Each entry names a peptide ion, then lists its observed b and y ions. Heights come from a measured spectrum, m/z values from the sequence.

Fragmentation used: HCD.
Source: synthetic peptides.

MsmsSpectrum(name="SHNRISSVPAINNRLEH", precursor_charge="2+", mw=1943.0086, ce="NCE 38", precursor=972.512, peak_list=[
    (225.0982, 1000, "b2"),
    (156.0768, 650, "y1"),
    (1063.5643, 575, "y9"),
    (881.4588, 525, "b8"),
    (894.9768, 425, "b16++"),
    (895.4744, 350, "y7"),
    (773.9135, 325, "b14++"),
    (495.2422, 300, "b4"),
    (1336.6968, 250, "y12"),
    (1162.6327, 225, "y10"),
    (1049.5487, 200, "b10"),
    (339.1411, 175, "b3"),
    (782.3904, 150, "y6"),
    (1449.7809, 150, "y13"),
    (285.1194, 100, "y2"),
    (860.4661, 100, "y15++"),
    (1249.6648, 100, "y11"),
    (1276.6757, 100, "b12"),
    (398.2034, 75, "y3"),
    (441.2330, 75, "b8++"),
    (525.2780, 75, "b10++"),
    (608.3263, 75, "b5"),
    (668.3475, 75, "y5"),
    (830.4555, 75, "b15++"),
    (1390.7186, 75, "b13"),
    (554.3045, 50, "y4")
])

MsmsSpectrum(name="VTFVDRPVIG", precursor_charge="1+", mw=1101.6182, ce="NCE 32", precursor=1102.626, peak_list=[
    (541.3456, 1000, "y5"),
    (718.3882, 650, "b6"),
    (385.2445, 180, "y4"),
    (348.1918, 150, "b3"),
    (1027.5935, 150, "b9"),
    (562.2871, 110, "b5"),
    (447.2602, 80, "b4"),
    (201.1234, 50, "b2"),
    (902.5094, 50, "y8"),
    (914.5094, 50, "b8"),
    (189.1234, 40, "y2")
])

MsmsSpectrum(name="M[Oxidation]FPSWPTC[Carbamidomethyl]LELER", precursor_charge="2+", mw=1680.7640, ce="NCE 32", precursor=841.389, peak_list=[
    (1017.5034, 1000, "y8"),
    (1387.6675, 480, "y11"),
    (1203.5826, 140, "y9"),
    (295.1111, 130, "b2"),
    (1290.6147, 120, "y10"),
    (602.2950, 110, "y9++"),
    (694.3373, 110, "y11++"),
    (509.2553, 80, "y8++"),
    (920.4506, 70, "y7"),
    (175.1190, 50, "y1"),
    (392.1638, 40, "b3"),
    (819.4029, 40, "y6"),
    (417.2456, 30, "y3"),
    (479.1959, 30, "b4"),
    (546.2882, 30, "y4"),
    (659.3723, 30, "y5"),
    (304.1616, 20, "y2"),
    (665.2752, 20, "b5"),
    (1534.7358, 10, "y12")
])

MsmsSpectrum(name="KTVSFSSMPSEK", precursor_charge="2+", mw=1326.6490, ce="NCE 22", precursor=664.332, peak_list=[
    (1199.5613, 1000, "y11"),
    (460.2402, 805, "y4"),
    (999.4452, 694, "y9"),
    (1098.5135, 680, "y10"),
    (765.3447, 500, "y7"),
    (868.4233, 444, "b8"),
    (912.4131, 361, "y8"),
    (230.1499, 305, "b2"),
    (1181.5507, 305, "b11"),
    (147.1128, 250, "y1"),
    (329.2183, 250, "b3"),
    (563.3188, 250, "b5"),
    (678.3127, 236, "y6"),
    (416.2504, 153, "b4"),
    (591.2807, 139, "y5"),
    (650.3508, 111, "b6"),
    (276.1554, 83, "y2"),
    (363.1874, 69, "y3"),
    (600.2842, 69, "y11++"),
    (1052.5081, 69, "b10"),
    (737.3828, 56, "b7")
])